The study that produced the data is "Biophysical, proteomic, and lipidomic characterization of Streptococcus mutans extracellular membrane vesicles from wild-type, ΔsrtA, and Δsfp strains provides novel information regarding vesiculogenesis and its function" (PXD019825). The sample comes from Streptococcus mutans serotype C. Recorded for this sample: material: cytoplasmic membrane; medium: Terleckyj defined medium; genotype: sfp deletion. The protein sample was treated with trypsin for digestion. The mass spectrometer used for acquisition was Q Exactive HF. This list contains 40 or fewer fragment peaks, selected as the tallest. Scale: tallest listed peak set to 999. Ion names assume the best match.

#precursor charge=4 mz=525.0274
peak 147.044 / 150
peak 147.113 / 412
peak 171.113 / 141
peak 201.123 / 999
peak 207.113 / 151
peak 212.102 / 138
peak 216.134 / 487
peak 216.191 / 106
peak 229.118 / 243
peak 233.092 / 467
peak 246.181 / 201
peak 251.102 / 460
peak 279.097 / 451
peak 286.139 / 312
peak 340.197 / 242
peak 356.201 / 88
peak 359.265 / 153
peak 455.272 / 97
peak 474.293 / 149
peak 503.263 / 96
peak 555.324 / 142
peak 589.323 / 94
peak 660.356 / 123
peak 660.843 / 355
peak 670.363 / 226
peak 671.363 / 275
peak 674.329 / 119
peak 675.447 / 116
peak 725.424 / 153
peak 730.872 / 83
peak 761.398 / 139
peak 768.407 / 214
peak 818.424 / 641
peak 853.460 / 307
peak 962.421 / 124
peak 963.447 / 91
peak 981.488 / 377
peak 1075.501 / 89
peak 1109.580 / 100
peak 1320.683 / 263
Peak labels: 147.113 y1 +K, 246.181 y2 +V, 359.265 y3 +L, 474.293 y4 +D, 589.323 y5 +D, 660.356 y6 +A, 761.398 y7 +T, 818.424 y8 +G, 981.488 y9 +Y, 1109.580 y10 +K, 1320.683 y12 +PN, 660.843 y12++, 768.407 y14++ +SK, 853.460 y16++ +GI, 279.097 b2 +YD, 251.102 a2, 171.113 LG internal, 201.123 IS internal, 212.102 PN internal, 216.134 SK internal, 229.118 DL internal, 286.139 DLG internal, 340.197 KPN internal, 503.263 PNKY internal
Top candidate: YDLGISKPNKYGTADDLVK
How sure: confident, 99%
Modified residues: none | Chemical formula: C94H149N23O31 | Theoretical neutral mass: 2096.0790 Da | Precursor mass error: +0.7 ppm | Explained intensity: 74% | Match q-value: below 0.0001 | Neutral mass: 2096.080 Da